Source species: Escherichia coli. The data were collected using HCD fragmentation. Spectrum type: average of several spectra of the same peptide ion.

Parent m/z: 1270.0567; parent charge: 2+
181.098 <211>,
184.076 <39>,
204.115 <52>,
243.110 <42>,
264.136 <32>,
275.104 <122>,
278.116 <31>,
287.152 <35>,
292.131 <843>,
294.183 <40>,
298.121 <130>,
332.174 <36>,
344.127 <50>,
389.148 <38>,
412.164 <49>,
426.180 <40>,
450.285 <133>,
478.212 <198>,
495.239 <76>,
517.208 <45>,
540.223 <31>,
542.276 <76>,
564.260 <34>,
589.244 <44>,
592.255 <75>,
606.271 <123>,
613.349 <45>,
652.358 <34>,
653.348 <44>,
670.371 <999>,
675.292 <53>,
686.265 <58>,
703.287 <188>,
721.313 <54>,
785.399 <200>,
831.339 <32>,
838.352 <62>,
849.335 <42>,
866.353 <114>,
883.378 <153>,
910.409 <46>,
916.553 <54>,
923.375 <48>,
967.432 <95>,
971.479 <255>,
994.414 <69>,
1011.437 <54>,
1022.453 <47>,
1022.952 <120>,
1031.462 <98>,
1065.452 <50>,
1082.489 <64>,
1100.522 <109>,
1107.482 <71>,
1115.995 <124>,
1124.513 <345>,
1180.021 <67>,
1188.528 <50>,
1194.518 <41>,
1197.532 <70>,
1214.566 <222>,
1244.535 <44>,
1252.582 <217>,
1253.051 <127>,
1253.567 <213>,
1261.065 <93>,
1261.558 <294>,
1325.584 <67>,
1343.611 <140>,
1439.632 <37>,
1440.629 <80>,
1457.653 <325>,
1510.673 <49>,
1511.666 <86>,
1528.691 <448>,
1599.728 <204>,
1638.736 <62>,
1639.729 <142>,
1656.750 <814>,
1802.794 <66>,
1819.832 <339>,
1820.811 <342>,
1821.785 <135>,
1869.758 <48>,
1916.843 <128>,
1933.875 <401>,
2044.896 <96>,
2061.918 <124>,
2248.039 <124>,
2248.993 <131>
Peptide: YQWQNYGAANENEWDGYRFK
Assignment confidence: near certain
Modifications: none
Chemical formula: C116H151N31O35
Source protein: Nucleoside-specific channel-forming protein Tsx (tsx, P0A927)
Position in protein: 169-188
Order taken from the database: F19-K20
Ions assigned: y5 670.371, b2 292.131, y14 1656.750, y12 1528.691, y16 1933.875, y18^2 1124.513, y11 1457.653, precursor-NH3^2 1261.558, y7 971.479, y9 1214.566, y13 1599.728, y6 785.399, b3 478.212, b5-NH3 703.287, b6 883.378, y14-NH3 1639.729, y10 1343.611, y3 450.285, y16-NH3 1916.843, y17 2061.918, y18-NH3^2 1115.995, b4 606.271, b2-NH3 275.104, y17-NH3^2 1022.952, b6-NH3 866.353, y8 1100.522, y17^2 1031.462, y17-NH3 2044.896, y16^2 967.432, precursor-H2O^2 1261.065, y12-NH3 1511.666, y11-NH3 1440.629, internal WQNY 592.255, y9-NH3 1197.532, b8-NH3 994.414, y19-NH3^2 1180.021, y15-NH3 1802.794, y14-H2O 1638.736, b8 1011.437, b9-NH3 1065.452, y19^2 1188.528, y12-H2O 1510.673, b7-NH3 923.375, b15 1869.758, y17-H2O^2 1022.453, y15^2 910.409, y4 613.349, b4-NH3 589.244, y5-NH3 653.348, internal QN 243.110, y2 294.183, a2 264.136, internal NY 278.116